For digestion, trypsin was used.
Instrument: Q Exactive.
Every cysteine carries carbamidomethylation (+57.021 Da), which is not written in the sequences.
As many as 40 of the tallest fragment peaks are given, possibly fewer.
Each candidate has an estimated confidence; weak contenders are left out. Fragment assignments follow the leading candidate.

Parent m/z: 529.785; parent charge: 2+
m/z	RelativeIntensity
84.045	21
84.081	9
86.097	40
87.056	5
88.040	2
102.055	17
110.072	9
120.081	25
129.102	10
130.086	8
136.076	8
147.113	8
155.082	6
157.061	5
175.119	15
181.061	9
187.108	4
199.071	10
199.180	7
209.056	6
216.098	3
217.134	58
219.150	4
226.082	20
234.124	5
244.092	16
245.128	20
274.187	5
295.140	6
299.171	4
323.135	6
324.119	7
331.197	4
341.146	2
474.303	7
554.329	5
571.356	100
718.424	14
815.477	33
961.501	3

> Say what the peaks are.
y1 (175.12), y2 (274.19), y4 (474.30), y5 (571.36), y6 (718.42), y7 (815.48), b2 (244.09), b3 (341.15), y5-NH3 (554.33), b2-H2O (226.08), b3-H2O (323.14), b3-NH3 (324.12), a1 (102.06), a2 (216.10), int(PF-CO) (217.13), int(PF) (245.13), immonium E-H2O (84.05), immonium N (87.06), immonium F (120.08)

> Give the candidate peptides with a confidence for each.
1) ENPFPTVVR	very strong, 99%

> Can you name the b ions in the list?
b2 and b3.

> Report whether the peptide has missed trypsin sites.
No missed cleavages.